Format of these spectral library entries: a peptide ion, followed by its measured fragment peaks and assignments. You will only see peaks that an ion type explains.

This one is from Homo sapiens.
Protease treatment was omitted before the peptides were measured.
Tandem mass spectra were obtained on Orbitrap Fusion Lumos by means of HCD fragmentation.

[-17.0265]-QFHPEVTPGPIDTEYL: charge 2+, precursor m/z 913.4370
132.102 7% (y1)
136.076 80% (imm. Y)
199.071 10% (DT-H2O internal)
217.082 10% (DT internal)
231.098 9% (TE internal)
295.165 60% (y2)
326.171 17% (PEV internal)
328.114 19% (DTE-H2O internal)
346.125 11% (DTE internal)
365.218 10% (PGPI internal)
368.172 7% (a3)
396.167 45% (b3)
427.219 9% (PEVT internal)
480.246 36% (PGPID internal)
537.257 10% (b10 2+)
581.293 13% (PEVTPG internal)
593.799 7% (b11 2+)
622.263 31% (b5)
693.335 26% (a6)
701.836 10% (b13 2+)
702.337 10% (b13 2+ isotope)
721.331 68% (b6)
804.368 83% (b7-H2O)
822.379 100% (b7)
976.453 80% (b9)
1004.494 28% (y9)
1158.594 11% (a11)
1186.590 37% (b11)
1301.616 21% (b12)
1384.654 8% (b13-H2O)
1513.696 7% (b14-H2O)
1514.699 7% (b14-H2O isotope)
1531.707 33% (b14)
Confidence: secure

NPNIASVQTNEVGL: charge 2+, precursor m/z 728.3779
132.101 19% (y1)
189.124 27% (y2)
212.103 44% (b2)
216.098 22% (TN internal)
228.133 16% (NI internal)
244.093 28% (NE internal)
288.191 15% (y3)
325.186 17% (PNI internal)
326.148 20% (b3)
345.139 22% (TNE internal)
439.228 29% (b4)
493.242 19% (b5-NH3)
510.265 31% (b5)
597.297 21% (b6)
615.298 100% (y6-NH3)
678.356 47% (b7-H2O)
696.375 22% (b7)
807.402 15% (b8-NH3)
824.428 43% (b8)
925.476 19% (b9)
1151.539 14% (b11-NH3)
1168.558 35% (b11)
Confidence: secure

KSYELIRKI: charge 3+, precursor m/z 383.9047
132.102 24% (y1)
136.076 100% (imm. Y)
260.196 43% (y2)
379.198 27% (b3)
416.299 36% (y3)
529.381 51% (y4)
642.465 48% (y5)
771.509 62% (y6)
Confidence: secure

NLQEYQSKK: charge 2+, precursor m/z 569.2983
129.102 15% (y1-H2O)
147.113 10% (y1)
200.139 100% (a2)
228.134 25% (b2)
242.150 7% (LQ internal)
258.108 5% (QE internal)
356.193 10% (b3)
362.239 13% (y3)
446.729 17% (y7-H2O 2+)
447.222 28% (y7-NH3 2+)
455.735 9% (y7 2+)
490.299 7% (y4)
512.277 20% (y8 2+)
560.292 5% (parent-H2O 2+)
560.787 21% (parent-NH3 2+)
653.362 26% (y5)
764.394 6% (y6-H2O)
782.404 55% (y6)
892.454 14% (y7-H2O)
893.438 41% (y7-NH3)
910.463 88% (y7)
Confidence: secure